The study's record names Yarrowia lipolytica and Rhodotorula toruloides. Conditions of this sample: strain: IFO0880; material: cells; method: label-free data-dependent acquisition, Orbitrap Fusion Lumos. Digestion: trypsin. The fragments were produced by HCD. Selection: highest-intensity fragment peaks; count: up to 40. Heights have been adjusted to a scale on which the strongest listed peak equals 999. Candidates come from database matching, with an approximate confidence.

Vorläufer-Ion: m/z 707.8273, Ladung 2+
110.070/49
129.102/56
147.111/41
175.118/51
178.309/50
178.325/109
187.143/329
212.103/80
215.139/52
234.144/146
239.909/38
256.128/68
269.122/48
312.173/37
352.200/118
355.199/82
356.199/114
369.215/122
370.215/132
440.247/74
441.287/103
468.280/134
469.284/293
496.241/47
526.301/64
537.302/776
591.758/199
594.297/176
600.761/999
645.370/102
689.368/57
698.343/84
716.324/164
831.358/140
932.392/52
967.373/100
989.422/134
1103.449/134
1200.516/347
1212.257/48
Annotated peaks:
147.111,y1
234.144,y2
496.241,y4
716.324,y6
831.358,y7
932.392,y8
989.422,y9
1103.449,y10
1200.516,y11
600.761,y11^2
215.139,b2
129.102,y1-H2O
591.758,y11-H2O^2
187.143,a2
212.103,internal PN
269.122,internal PNG
Match: TIPNGTN(+0.98)GYFDSK
Probability: 99%
Runners-up: none found
PTMs: deamidation on N7; Elemental formula: C62H91N15O23; Monoisotopic mass: 1413.6412 Da; Bond coverage: 9 of 12; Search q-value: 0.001